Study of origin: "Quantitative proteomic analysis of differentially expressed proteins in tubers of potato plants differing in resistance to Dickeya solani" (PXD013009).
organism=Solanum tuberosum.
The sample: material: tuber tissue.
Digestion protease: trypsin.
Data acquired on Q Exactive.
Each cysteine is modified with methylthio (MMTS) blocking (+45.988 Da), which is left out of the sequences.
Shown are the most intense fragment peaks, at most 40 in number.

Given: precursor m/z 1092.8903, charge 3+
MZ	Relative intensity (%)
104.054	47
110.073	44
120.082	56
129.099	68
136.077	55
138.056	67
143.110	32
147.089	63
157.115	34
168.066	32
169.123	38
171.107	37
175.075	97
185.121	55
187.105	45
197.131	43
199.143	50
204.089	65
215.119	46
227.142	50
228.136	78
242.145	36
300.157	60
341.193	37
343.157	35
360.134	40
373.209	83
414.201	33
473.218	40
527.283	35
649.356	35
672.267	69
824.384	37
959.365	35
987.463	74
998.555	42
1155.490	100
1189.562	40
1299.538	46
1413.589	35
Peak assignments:
1155.490 → y10
672.267 → y5
300.157 → internal IAD
120.082 → immonium F
1299.538 → y12
998.555 → b9
1413.589 → y13
649.356 → b12(2+)
959.365 → y8
414.201 → internal ADVQ
Call: GIIEKENTLIADVQIILNGSPVTADFSCNR, probability 60%